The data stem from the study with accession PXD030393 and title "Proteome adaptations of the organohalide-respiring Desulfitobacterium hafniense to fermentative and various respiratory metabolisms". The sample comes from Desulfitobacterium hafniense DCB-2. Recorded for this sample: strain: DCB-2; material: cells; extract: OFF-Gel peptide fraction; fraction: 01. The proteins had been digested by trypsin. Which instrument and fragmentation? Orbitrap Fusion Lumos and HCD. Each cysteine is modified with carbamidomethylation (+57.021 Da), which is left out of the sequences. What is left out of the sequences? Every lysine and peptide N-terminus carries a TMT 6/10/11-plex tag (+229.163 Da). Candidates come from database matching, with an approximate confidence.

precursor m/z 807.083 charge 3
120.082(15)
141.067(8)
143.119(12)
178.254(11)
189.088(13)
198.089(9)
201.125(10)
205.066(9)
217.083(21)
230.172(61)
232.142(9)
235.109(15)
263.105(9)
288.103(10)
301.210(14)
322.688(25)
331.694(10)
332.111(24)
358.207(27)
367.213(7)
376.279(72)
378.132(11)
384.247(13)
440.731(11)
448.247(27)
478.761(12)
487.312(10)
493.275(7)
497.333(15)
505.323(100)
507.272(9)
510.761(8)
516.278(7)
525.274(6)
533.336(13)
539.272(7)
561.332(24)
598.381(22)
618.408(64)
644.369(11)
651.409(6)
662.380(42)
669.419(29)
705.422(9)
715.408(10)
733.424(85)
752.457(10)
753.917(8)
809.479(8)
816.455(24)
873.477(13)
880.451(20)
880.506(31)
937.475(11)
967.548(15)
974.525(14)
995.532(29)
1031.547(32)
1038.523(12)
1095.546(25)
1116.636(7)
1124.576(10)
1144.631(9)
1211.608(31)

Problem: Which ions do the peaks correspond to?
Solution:
y1 376.279
y2 505.323
y3 618.408
y5 880.506
y6 995.532
y7 1124.576
y8 1211.608
b1 301.210
b2 448.247
b3 561.332
b4 662.380
b5 733.424
b6 880.451
b7 937.475
b8 1038.523
b9 1095.546
y2-H2O 487.312
b2-CH4SO 384.247
b3-CH4SO 497.333
b4-CH4SO 598.381
b4-H2O 644.369
b5-CH4SO 669.419
b5-H2O 715.408
b6-CH4SO 816.455
b7-CH4SO 873.477
b8-CH4SO 974.525
b9-CH4SO 1031.547
b10-CH4SO 1144.631
a3 533.336
a5 705.422
internal-SE-CO 189.088
internal-IS 201.125
internal-M[Oxidation]G 205.066
internal-SE 217.083
internal-DF-CO 235.109
internal-DF 263.105
internal-SED 332.111
internal-DFD 378.132
F immonium 120.082
cleaved tag 230.172

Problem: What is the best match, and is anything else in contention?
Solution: AM[Oxidation]ITAM[Oxidation]GTGISEDFDIEK
Match probability: 0.99

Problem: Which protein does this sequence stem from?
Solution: DNA gyrase subunit B (gyrB, B8FXX0), residues 480 to 497.

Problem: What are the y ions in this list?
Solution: y1, y2, y3, y5, y6, y7 and y8.